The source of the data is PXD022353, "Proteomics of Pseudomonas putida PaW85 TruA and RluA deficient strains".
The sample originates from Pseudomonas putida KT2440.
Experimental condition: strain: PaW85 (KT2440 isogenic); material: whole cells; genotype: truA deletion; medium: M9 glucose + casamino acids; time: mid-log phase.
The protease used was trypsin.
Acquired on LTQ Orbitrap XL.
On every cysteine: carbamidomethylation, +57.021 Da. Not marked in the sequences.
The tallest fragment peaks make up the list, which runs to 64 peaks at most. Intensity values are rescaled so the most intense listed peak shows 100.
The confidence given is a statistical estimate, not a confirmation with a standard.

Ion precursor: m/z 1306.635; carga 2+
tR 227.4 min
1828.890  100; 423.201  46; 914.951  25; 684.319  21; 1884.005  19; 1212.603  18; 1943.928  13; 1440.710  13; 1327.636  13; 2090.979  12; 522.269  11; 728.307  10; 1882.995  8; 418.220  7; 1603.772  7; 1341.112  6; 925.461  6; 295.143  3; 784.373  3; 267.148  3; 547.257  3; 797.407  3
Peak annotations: 418.220 [y3], 547.257 [y4], 684.319 [y5], 797.407 [y6], 925.461 [y7], 1212.603 [y10], 1327.636 [y11], 1440.710 [y12], 1603.772 [y13], 1828.890 [y15], 914.951 [y15^2], 1943.928 [y16], 2090.979 [y17], 295.143 [b2], 423.201 [b3], 522.269 [b4], 784.373 [b6], 267.148 [a2]
Interpretation: FFQVFDPQYLDSSIQIHEGWR
Confidence in the match: 0.99
Mods: none; Molecular formula: C123H170N30O34; Monoisotopic mass: 2611.2496 Da; Matched intensity: 88%; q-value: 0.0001; Species: Pseudomonas putida; Measured neutral mass: 2611.255 Da; Order not fixed by the main ion series: P7-Q8, S12-I14, G19-R21